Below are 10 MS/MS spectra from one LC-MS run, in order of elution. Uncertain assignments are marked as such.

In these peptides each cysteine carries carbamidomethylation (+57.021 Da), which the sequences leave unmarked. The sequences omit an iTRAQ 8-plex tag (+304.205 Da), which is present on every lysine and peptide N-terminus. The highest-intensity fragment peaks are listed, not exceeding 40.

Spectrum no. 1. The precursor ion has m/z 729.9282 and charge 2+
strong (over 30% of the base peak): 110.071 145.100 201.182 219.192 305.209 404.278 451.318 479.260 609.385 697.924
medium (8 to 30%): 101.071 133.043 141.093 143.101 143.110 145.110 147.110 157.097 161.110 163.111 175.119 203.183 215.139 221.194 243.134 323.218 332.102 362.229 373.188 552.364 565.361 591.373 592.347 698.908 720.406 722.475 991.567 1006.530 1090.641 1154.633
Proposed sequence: VTM[+15.9949]ELGGK - doubtful
Matched peaks:
451.318  y1
565.361  y3
404.278  b1
991.567  y7-CH4SO
697.924  p-CH4SO 2+

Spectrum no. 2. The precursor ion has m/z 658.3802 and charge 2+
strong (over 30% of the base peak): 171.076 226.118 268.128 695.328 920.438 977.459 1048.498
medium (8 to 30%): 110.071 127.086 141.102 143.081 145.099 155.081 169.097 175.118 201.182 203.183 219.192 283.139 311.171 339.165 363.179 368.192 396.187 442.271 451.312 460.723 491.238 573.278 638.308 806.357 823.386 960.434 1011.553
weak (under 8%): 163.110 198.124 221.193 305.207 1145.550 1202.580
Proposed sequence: none found

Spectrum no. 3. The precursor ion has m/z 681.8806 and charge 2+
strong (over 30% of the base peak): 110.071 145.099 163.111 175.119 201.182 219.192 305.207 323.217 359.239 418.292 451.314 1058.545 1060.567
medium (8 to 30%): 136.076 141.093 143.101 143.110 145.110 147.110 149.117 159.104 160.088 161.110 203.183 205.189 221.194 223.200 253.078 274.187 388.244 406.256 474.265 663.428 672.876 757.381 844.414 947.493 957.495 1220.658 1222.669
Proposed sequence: TISPADDIAR - fairly confident
Precursor error: +0.7 ppm; Bond coverage: 6 of 9
Matched peaks:
175.119  y1
359.239  y3
474.265  y4
757.381  y7
844.414  y8
957.495  y9
406.256  b1
672.876  p-H2O 2+

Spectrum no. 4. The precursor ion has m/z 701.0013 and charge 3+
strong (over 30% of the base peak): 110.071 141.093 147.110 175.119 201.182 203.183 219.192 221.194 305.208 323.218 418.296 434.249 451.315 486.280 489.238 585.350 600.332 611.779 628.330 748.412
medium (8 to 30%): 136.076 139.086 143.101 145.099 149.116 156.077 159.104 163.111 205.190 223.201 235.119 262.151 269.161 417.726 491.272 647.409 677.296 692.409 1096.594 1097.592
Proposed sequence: not identified

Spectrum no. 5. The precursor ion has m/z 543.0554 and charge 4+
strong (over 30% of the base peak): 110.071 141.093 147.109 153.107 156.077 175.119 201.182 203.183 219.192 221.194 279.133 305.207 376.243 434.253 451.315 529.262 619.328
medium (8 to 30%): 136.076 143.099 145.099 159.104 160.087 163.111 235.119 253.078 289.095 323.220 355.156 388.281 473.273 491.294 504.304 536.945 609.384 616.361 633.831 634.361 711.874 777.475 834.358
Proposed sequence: ELSLGVKEEENSAR - fairly confident
Precursor error: +1.2 ppm; Bond coverage: 6 of 13
Matched peaks:
175.119  y1
834.358  y7
633.831  y8 2+
711.874  y10 2+
434.253  b1
634.361  b3
616.361  b3-H2O

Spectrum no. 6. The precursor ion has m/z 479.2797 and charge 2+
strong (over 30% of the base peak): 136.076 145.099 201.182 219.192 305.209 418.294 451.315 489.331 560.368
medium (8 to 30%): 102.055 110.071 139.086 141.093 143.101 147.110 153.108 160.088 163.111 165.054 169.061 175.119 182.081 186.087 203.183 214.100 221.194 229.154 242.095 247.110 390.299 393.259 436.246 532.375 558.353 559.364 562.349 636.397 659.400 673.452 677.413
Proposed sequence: no confident match

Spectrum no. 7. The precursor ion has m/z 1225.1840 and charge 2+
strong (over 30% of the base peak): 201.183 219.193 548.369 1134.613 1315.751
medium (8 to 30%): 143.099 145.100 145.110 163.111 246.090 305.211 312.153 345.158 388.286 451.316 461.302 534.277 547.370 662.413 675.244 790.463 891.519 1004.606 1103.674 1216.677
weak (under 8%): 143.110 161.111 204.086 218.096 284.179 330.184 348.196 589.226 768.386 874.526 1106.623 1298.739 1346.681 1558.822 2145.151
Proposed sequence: unidentified

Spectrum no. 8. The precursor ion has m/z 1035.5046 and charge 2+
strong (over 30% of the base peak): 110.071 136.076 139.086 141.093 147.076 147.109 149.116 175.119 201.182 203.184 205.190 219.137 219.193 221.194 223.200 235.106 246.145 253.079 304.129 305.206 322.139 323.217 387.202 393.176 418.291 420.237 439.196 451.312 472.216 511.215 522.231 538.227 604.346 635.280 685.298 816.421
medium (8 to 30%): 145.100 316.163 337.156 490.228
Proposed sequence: DEALTDAAQQTENFGR - tentative; alternatively DCRWCHARSPPPAR - doubtful
More than one sequence is compatible with the scan.
Matched peaks for the leading candidate:
175.119  y1
490.228  y8 2+
420.237  b1

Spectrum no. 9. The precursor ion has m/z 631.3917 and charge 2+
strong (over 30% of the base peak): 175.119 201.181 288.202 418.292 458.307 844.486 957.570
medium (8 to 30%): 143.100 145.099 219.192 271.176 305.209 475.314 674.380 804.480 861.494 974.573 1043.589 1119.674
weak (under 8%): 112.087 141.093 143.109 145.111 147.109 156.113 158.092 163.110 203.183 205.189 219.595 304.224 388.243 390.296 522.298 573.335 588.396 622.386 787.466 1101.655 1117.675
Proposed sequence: LGITDGLIR - confident
Precursor error: -1.6 ppm; Bond coverage: 8 of 8
Matched peaks:
175.119  y1
288.202  y2
458.307  y4
573.335  y5
674.380  y6
787.466  y7
844.486  y8
418.292  b1
475.314  b2
588.396  b3
804.480  b5
861.494  b6
974.573  b7
158.092  y1-NH3
271.176  y2-NH3
390.296  a1
622.386  p-H2O 2+
112.087  imm(R-NH3)
305.209  tag ion

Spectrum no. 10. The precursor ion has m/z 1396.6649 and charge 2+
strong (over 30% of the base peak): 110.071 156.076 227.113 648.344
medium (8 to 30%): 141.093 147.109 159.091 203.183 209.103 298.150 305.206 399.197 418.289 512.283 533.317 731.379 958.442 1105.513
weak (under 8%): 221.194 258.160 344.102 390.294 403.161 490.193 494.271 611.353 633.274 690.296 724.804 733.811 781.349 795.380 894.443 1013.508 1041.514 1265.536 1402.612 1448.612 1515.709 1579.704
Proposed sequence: unassigned

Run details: Biological source: Penaeus vannamei. The sample: material: hepatopancreas; treatment: white spot syndrome virus infection; time: 12 h post infection. Digestion of the proteins employed trypsin. Run on Q Exactive HF.